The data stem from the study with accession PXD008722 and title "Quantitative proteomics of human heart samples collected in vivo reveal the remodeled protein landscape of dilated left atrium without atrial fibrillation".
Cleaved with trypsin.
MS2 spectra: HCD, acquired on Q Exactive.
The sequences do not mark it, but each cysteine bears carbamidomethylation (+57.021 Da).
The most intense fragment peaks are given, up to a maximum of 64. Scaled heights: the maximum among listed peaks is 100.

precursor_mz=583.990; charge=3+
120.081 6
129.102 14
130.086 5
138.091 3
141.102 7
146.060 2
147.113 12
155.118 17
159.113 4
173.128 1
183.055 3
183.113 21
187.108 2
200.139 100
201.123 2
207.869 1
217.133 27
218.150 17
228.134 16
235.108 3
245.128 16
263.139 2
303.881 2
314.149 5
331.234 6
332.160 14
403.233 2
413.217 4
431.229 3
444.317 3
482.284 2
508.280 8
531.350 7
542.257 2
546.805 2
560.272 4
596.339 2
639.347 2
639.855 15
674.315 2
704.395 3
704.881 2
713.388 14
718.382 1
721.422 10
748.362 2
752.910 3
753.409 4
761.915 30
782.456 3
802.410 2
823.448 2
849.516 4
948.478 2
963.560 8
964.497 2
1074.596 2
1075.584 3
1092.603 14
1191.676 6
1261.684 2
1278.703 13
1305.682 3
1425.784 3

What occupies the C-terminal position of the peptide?
Lysine, symbol K.

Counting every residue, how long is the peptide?
The peptide is 15 residues long.

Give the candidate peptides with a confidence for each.
NLPFSVENKW(+3.99)SLLAK - strong

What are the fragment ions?
120.081: imm F
129.102: y1-18
130.086: y1-17
147.113: y1
159.113: int. SV-28
187.108: int. SV
200.139: a2
201.123: y2-17
217.133: int. PF-28
218.150: y2
228.134: b2
235.108: int. FS
245.128: int. PF
314.149: int. PFS-18
331.234: y3
332.160: int. PFS
431.229: int. PFSV
444.317: y4
482.284: y8^2
508.280: y13^3
531.350: y5
542.257: b5-17
546.805: y9^2
560.272: int. PFSVE
596.339: y10^2
639.855: y11^2
674.315: int. PFSVEN
704.395: y6-17
704.881: y12-17^2
713.388: y12^2
721.422: y6
752.910: y13-18^2
753.409: y13-17^2
761.915: y13^2
849.516: y7
963.560: y8
1074.596: y9-18
1075.584: y9-17
1092.603: y9
1191.676: y10
1261.684: y11-17
1278.703: y11
1425.784: y12